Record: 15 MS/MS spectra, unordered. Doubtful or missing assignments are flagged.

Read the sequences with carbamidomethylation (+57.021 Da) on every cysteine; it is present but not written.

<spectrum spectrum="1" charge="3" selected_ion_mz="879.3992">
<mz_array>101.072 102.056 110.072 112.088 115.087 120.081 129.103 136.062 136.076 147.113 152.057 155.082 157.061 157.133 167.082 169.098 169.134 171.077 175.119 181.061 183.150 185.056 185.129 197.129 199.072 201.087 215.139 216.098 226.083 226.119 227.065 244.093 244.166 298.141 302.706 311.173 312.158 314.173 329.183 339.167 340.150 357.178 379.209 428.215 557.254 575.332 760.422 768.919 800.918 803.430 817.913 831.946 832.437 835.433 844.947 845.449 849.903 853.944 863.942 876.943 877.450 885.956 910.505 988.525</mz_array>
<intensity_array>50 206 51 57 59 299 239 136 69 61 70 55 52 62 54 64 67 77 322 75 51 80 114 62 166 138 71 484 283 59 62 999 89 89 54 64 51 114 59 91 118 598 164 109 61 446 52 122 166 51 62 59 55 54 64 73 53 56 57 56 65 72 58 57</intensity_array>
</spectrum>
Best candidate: NELAELTS(ph)PTLTRPGSM(ox)S(ph)PVGFR - 55%; alternatively NELAELTS(ph)PTLTRPGS(ph)M(ox)SPVGFR - 15%; alternatively NELAELTS(ph)PT(ph)LTRPGSM(ox)SPVGFR - 5%; alternatively NELAELTS(ph)PTLT(ph)RPGSM(ox)SPVGFR - 5%
These differ only in where the modification sits.
Ion assignments, assuming the first:
mz,ion
102.056,imm(E)
112.088,imm(R-NH3)
120.081,imm(F)
155.082,internal PG
157.133,internal LA-CO
169.134,internal PV-CO
175.119,y1
185.129,internal LA
197.129,internal PV
201.087,internal AE
215.139,internal LT
216.098,a2
226.083,b2-H2O
227.065,b2-NH3
244.093,b2
314.173,internal ELA
329.183,a3
339.167,b3-H2O
340.150,b3-NH3
357.178,b3
379.209,y3
428.215,b4
557.254,b5
575.332,y5
800.918,y15-H3PO4^2
849.903,y15^2

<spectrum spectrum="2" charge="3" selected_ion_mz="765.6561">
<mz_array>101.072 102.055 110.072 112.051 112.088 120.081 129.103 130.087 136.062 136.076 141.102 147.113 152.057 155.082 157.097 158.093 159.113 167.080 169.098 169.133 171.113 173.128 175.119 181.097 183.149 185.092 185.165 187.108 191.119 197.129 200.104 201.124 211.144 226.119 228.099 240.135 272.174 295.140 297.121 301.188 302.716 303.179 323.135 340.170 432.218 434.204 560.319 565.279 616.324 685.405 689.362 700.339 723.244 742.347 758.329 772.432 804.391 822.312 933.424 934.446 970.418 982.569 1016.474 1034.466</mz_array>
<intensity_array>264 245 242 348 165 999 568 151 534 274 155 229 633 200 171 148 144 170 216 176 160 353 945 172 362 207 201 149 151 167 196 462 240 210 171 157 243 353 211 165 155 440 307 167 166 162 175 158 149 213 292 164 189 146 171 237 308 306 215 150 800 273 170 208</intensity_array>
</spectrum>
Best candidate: RNS(ph)DTSVLDLT(ph)EDEKEQR - 60%; alternatively RNS(ph)DTS(ph)VLDLTEDEKEQR - 10%; alternatively RNSDT(ph)SVLDLT(ph)EDEKEQR - 10%; alternatively RNSDTS(ph)VLDLT(ph)EDEKEQR - 5%
These differ only in where the modification sits.
Ion assignments, assuming the first:
mz,ion
101.072,imm(Q)
102.055,imm(E)
112.088,imm(R-NH3)
158.093,y1-NH3
175.119,y1
228.099,b4-H3PO4^2
303.179,y2
340.170,b3-H3PO4
432.218,y3
560.319,y4
565.279,y9-H3PO4^2
689.362,y5
723.244,b6-H2O
742.347,b7-H3PO4
804.391,y6
822.312,b7-H2O
933.424,y7
1016.474,y8-H3PO4

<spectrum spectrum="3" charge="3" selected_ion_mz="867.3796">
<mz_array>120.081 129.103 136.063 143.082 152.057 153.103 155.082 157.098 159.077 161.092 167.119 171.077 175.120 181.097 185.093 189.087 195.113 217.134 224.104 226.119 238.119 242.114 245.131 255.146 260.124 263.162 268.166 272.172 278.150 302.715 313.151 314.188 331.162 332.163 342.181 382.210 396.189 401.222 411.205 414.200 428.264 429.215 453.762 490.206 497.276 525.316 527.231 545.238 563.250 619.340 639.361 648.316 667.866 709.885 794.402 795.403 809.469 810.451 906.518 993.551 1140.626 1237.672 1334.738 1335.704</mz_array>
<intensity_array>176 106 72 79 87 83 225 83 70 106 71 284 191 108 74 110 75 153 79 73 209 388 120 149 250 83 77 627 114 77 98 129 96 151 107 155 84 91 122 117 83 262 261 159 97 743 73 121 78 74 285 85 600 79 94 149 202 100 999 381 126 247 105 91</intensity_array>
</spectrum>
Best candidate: TSAATMSS(ph)NPGT(ph)PPFSPGLNPGVPR - 50%; alternatively TSAATMS(ph)S(ph)NPGTPPFSPGLNPGVPR - 20%; alternatively TSAATMS(ph)SNPGT(ph)PPFSPGLNPGVPR - 20%
These differ only in where the modification sits.
Ion assignments, assuming the first:
mz,ion
120.081,imm(F)
129.103,internal GV-CO
143.082,internal AA
155.082,internal PG
157.098,internal GV
159.077,internal SA
161.092,a2
167.119,internal PP-CO
171.077,b2-H2O
175.120,y1
185.093,internal SP
189.087,b2
195.113,internal PP
217.134,internal PF-CO
242.114,b3-H2O
245.131,internal PF
255.146,y2-NH3
260.124,b3
263.162,y5^2
268.166,internal PGL
272.172,y2
313.151,b4-H2O
331.162,b4
332.163,internal PFS
342.181,internal PPF
382.210,internal PGLN
414.200,b5-H2O
428.264,y4
429.215,internal PPFS
453.762,y9^2
497.276,y10^2
525.316,y5
545.238,b6-H2O
563.250,b6
619.340,y12^2
639.361,y6
667.866,y13^2
809.469,y8
906.518,y9
993.551,y10
1140.626,y11
1237.672,y12
1334.738,y13

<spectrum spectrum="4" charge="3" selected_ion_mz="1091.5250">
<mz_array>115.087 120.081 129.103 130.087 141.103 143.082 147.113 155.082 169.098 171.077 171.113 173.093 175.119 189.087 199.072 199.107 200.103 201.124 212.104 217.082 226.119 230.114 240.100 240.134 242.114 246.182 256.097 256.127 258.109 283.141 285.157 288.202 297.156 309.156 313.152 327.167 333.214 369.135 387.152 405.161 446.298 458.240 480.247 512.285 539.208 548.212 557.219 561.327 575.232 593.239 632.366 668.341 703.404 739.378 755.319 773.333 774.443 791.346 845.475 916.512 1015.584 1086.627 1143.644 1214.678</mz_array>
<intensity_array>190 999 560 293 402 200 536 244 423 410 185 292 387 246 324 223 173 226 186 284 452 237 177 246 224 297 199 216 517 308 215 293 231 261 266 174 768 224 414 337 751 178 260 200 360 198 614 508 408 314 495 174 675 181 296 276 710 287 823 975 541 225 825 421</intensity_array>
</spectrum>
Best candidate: STSESTPTPTT(ph)PAFAATATSAAGAVAAAAADLSVK - 60%; alternatively STSESTPTPT(ph)TPAFAATATSAAGAVAAAAADLSVK - 10%; alternatively STSESTPTPTTPAFAATAT(ph)SAAGAVAAAAADLSVK - 10%; alternatively STSESTPTPTTPAFAATATS(ph)AAGAVAAAAADLSVK - 10%
These differ only in where the modification sits.
Ion assignments, assuming the first:
mz,ion
115.087,internal AA-CO
120.081,imm(F)
129.103,y1-H2O
130.087,y1-NH3
141.103,internal PA-CO
143.082,internal AA
147.113,y1
155.082,internal AT-H2O
169.098,internal PA
171.077,b2-H2O
171.113,internal AV
173.093,internal AT
189.087,b2
199.072,internal SE-H2O
199.107,internal TP
200.103,internal AAG
201.124,internal LS
212.104,internal SAA-H2O
217.082,internal SE
230.114,internal SAA
246.182,y2
258.109,b3-H2O
285.157,internal AAAA
333.214,y3
387.152,b4-H2O
405.161,b4
446.298,y4
458.240,internal PAFAA
548.212,internal PTT(ph)PA
561.327,y5
575.232,b6-H2O
593.239,b6
632.366,y6
703.404,y7
773.333,b8-H2O
774.443,y8
791.346,b8
845.475,y9
916.512,y10
1015.584,y11
1086.627,y12
1143.644,y13
1214.678,y14

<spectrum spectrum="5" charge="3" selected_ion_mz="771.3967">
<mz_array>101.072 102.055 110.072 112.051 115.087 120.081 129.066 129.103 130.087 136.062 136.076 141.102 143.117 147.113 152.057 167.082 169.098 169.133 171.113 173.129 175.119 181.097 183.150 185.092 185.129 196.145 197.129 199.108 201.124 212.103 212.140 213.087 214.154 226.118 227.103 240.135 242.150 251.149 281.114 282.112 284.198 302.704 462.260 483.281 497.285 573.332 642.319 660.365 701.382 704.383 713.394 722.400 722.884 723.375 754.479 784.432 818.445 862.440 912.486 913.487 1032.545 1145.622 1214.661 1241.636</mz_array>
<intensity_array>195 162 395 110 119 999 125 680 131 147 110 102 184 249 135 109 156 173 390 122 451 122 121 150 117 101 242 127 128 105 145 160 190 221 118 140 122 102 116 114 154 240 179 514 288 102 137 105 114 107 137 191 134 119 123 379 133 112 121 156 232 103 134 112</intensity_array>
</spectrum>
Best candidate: SRRT(ph)PPPQSLTVQPVTSPQR - 30%; alternatively S(ph)RRTPPPQSLTVQPVTSPQR - 25%; alternatively SRRTPPPQSLT(ph)VQPVTSPQR - 15%; alternatively SRRTPPPQS(ph)LTVQPVTSPQR - 15%
These differ only in where the modification sits.
Ion assignments, assuming the first:
mz,ion
101.072,imm(Q)
175.119,y1
483.281,b4-H3PO4
497.285,y9-H2O^2
642.319,b11-H2O^2
784.432,y7
912.486,y8
913.487,b16^2

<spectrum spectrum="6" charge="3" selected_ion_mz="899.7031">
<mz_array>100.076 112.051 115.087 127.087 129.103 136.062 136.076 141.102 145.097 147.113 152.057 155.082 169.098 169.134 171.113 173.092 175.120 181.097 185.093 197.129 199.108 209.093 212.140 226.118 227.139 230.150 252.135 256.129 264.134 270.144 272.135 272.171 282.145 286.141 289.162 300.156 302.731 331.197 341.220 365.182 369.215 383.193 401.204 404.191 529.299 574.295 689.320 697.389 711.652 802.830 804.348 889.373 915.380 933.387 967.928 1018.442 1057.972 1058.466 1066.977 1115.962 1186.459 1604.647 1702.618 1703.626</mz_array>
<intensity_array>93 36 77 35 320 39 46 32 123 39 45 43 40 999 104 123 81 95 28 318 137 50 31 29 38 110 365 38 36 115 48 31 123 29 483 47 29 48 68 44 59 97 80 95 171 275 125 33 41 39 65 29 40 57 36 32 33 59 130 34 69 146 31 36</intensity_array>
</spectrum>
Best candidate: ATPVPTTTKPASYS(ph)S(ph)DEDDGIDNR - 15%; alternatively ATPVPTTTKPAS(ph)YS(ph)SDEDDGIDNR - 15%; alternatively ATPVPTTTKPAS(ph)YSS(ph)DEDDGIDNR - 15%; alternatively ATPVPTTTKPASY(ph)S(ph)SDEDDGIDNR - 5%
These differ only in where the modification sits.
Ion assignments, assuming the first:
mz,ion
136.076,imm(Y)
145.097,a2
155.082,b2-H2O
173.092,b2
175.120,y1
252.135,b3-H2O
256.129,internal PAS
270.144,b3
272.135,y2-NH3
282.145,internal PTT-H2O
286.141,internal DGI
289.162,y2
300.156,internal PTT
331.197,internal TTK
341.220,a4
369.215,b4
401.204,internal PTTT
404.191,y3
529.299,internal PTTTK
574.295,y5
689.320,y6
804.348,y7
915.380,y8-H2O
933.387,y8
1115.962,y20-H3PO4^2
1702.618,y15-H3PO4
1703.626,y15-H3PO4 13C

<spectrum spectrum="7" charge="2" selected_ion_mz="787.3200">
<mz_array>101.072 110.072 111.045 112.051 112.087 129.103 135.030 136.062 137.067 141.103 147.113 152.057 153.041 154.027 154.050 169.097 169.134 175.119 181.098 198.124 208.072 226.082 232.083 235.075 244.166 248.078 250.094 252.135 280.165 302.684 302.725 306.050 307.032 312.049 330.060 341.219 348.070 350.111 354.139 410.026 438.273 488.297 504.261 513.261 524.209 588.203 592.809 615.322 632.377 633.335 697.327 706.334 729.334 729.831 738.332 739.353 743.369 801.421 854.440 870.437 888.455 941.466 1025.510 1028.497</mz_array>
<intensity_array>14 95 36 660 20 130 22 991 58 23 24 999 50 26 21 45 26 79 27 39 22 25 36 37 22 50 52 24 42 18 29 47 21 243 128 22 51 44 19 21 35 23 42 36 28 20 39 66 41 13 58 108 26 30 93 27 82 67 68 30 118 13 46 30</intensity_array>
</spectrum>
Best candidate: SM(ox)SEHSS(ph)VSGGGLSR - 50%; alternatively SM(ox)SEHS(ph)SVSGGGLSR - 25%; alternatively SM(ox)SEHSSVS(ph)GGGLSR - 10%; alternatively SM(ox)SEHSSVSGGGLS(ph)R - 5%
These differ only in where the modification sits.
Ion assignments, assuming the first:
mz,ion
110.072,imm(H)
112.087,imm(R-NH3)
175.119,y1
235.075,b2
513.261,y11-H3PO4^2
524.209,b5-CH4SO
588.203,b5
615.322,y7-H2O
633.335,y7
738.332,prec-H3PO4^2
801.421,y9-H3PO4
888.455,y10-H3PO4
1025.510,y11-H3PO4

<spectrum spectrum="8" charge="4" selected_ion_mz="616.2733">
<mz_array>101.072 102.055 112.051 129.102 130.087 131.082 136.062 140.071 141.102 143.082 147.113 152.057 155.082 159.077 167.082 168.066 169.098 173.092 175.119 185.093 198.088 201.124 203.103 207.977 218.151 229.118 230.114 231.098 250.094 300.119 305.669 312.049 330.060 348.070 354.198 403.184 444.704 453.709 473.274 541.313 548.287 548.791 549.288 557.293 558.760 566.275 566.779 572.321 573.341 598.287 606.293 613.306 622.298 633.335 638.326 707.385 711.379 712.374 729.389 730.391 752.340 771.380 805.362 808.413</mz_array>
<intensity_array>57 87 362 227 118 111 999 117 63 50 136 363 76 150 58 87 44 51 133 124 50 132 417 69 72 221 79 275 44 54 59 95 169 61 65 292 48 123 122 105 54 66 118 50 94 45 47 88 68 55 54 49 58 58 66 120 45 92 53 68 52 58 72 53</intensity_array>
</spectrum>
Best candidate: TESAAASGRTS(ph)PAPSSGRAS(ph)PSAAK - 25%; alternatively TES(ph)AAASGRTSPAPSSGRAS(ph)PSAAK - 20%; alternatively TESAAASGRTS(ph)PAPS(ph)SGRASPSAAK - 10%; alternatively TESAAAS(ph)GRTSPAPSSGRAS(ph)PSAAK - 10%
These differ only in where the modification sits.
Ion assignments, assuming the first:
mz,ion
102.055,imm(E)
129.102,y1-H2O
130.087,y1-NH3
147.113,y1
201.124,y2-NH3
203.103,a2
218.151,y2
230.114,internal SAA
231.098,b2
300.119,b3-H2O
453.709,y9-H2O^2
473.274,y5
549.288,y12-H3PO4^2
598.287,y12^2
633.335,y14-H3PO4^2

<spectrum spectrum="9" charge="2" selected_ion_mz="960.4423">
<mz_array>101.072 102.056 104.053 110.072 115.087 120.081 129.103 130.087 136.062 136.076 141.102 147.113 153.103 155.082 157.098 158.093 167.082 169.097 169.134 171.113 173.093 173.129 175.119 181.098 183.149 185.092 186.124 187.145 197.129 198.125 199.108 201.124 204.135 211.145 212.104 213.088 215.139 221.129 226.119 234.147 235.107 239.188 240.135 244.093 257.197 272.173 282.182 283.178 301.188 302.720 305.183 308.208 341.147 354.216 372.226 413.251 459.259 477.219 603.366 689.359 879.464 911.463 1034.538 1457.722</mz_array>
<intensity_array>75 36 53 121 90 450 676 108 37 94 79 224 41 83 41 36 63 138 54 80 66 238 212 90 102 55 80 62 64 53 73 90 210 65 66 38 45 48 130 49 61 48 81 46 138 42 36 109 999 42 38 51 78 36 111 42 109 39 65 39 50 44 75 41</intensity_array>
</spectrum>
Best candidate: KKSS(ph)PM(ox)MPTFMVSAPGK - 50%; alternatively KKS(ph)SPMM(ox)PTFMVSAPGK - 30%; alternatively KKS(ph)SPM(ox)MPTFMVSAPGK - 15%
These differ only in where the modification sits.
Ion assignments, assuming the first:
mz,ion
104.053,imm(M)
120.081,imm(F)
129.103,y1-H2O
130.087,y1-NH3
147.113,y1
186.124,y2-H2O
204.135,y2
226.119,internal APG
239.188,b2-H2O
257.197,b2
283.178,y3-H2O
301.188,y3
354.216,y4-H2O
372.226,y4
413.251,b4-H3PO4
459.259,y5
477.219,internal MPTF
689.359,y7
911.463,prec-H3PO4^2
1034.538,y10

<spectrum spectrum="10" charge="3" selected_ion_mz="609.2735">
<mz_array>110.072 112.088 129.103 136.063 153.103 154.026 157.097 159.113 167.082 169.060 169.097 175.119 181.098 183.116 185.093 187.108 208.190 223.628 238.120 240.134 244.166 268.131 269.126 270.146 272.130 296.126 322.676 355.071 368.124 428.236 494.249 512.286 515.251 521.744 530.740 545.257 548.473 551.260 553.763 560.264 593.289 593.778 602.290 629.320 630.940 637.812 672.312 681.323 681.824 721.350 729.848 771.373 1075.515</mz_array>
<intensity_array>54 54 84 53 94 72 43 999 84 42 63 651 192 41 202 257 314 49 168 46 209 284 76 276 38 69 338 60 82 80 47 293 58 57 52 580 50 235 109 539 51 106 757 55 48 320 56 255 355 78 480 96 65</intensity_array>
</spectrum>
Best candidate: SVT(ph)PSAPSSVTNGDRDR - 95%
Elemental formula: C69H117N24O32P
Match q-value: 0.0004
Ion assignments:
mz,ion
112.088,imm(R-NH3)
157.097,internal PS-CO
159.113,a2
167.082,internal PS-H2O
169.097,b2-H2O
175.119,y1
185.093,internal PS
187.108,b2
223.628,y3^2
270.146,b3-H3PO4
368.124,b3
428.236,y3-H2O
545.257,y10-NH3^2
553.763,y10^2
593.289,y11-H2O^2
593.778,y11-NH3^2
602.290,y11^2
637.812,y12^2
672.312,y13-H2O^2
681.323,y13^2
681.824,y13^2 13C
729.848,y14^2
771.373,y15-H3PO4^2

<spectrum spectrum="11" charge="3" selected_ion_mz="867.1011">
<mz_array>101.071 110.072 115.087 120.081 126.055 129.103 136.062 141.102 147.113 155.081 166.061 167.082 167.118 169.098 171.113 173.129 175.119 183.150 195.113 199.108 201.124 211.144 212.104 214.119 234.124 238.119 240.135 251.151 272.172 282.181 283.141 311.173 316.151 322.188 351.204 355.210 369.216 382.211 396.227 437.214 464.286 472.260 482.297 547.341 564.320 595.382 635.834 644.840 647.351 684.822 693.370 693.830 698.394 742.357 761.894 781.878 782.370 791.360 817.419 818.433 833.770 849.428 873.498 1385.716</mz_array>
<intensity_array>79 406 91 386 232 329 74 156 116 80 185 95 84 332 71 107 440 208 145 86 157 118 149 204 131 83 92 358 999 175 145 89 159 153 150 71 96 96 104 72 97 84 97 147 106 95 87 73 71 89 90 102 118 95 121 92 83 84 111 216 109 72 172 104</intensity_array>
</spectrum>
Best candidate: VNPALSIIIPPPPGGIDS(ph)QVTT(ph)PR - 70%; alternatively VNPALSIIIPPPPGGIDSQVT(ph)T(ph)PR - 15%
These differ only in where the modification sits.
Ion assignments, assuming the first:
mz,ion
101.071,imm(Q)
175.119,y1
212.104,internal PGG
214.119,b2
272.172,y2
282.181,internal PAL
283.141,internal NPA
311.173,b3
355.210,y3-H3PO4
369.216,internal PALS
382.211,b4
396.227,internal NPAL
482.297,internal PALSI
564.320,b6-H2O
595.382,internal PALSII
693.830,y13-H3PO4^2
742.357,y14-H3PO4^2

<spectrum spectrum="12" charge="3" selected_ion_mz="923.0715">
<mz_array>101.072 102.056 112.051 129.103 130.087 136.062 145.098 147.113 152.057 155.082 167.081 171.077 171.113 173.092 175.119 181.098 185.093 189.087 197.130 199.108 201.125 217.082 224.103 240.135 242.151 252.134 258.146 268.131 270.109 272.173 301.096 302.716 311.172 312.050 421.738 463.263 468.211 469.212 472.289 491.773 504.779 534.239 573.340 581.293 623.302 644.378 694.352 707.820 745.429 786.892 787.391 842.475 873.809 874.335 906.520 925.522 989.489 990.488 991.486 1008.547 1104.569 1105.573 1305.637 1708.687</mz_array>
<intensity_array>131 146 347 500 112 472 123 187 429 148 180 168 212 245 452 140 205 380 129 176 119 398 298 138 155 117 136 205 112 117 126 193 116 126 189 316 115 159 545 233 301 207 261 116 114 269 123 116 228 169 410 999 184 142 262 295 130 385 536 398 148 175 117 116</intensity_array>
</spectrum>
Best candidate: SESTSEKTES(ph)PSAELTT(ph)PTATPSLR - 30%; alternatively SESTS(ph)EKTESPSAELTT(ph)PTATPSLR - 10%; alternatively SES(ph)TSEKTESPSAELTT(ph)PTATPSLR - 10%; alternatively SEST(ph)SEKTESPSAELTT(ph)PTATPSLR - 10%
These differ only in where the modification sits.
Ion assignments, assuming the first:
mz,ion
102.056,imm(E)
175.119,y1
189.087,a2
217.082,b2
421.738,y8^2
463.263,y9-H3PO4^2
472.289,y4
573.340,y5
644.378,y6
745.429,y7
842.475,y8
925.522,y9-H3PO4

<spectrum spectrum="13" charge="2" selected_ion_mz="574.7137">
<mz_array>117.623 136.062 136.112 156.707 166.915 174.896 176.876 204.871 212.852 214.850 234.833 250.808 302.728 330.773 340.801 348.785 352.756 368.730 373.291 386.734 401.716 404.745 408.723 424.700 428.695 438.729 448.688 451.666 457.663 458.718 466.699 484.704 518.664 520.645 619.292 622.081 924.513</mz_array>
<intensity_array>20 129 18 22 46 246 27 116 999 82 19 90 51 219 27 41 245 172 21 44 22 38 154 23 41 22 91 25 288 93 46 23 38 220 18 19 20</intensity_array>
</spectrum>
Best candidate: unassigned

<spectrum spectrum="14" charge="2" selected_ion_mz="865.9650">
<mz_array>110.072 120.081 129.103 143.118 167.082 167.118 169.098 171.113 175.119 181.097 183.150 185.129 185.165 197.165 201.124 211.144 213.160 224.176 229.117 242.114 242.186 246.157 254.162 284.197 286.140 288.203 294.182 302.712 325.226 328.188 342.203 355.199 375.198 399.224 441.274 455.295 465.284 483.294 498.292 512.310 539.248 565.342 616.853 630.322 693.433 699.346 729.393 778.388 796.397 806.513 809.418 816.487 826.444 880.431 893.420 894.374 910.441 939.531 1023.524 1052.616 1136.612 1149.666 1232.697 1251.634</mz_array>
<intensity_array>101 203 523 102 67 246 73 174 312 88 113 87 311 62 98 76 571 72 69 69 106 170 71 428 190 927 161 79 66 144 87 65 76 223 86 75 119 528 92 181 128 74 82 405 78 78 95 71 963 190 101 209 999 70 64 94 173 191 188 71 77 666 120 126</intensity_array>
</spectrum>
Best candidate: unidentified

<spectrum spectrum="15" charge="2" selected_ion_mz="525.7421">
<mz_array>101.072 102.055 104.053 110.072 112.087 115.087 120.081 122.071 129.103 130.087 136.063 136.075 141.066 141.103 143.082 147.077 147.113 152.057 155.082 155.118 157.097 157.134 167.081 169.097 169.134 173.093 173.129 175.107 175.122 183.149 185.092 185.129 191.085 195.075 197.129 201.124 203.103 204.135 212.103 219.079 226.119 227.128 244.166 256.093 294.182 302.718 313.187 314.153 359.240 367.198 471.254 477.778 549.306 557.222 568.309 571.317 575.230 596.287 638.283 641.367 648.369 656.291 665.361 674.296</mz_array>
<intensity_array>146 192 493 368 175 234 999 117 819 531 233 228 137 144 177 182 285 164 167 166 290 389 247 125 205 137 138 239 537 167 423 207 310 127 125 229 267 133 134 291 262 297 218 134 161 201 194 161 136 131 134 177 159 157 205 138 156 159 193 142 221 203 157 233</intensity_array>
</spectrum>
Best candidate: unassigned

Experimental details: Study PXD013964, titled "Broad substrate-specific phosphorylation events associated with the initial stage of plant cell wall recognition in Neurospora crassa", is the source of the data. Biological source: Neurospora crassa. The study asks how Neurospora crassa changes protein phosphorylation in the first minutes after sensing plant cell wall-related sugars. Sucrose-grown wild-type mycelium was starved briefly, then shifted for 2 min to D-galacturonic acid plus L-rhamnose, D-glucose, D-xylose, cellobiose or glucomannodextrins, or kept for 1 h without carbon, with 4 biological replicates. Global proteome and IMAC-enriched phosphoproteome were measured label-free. Digested with trypsin. The instrument used was Q Exactive.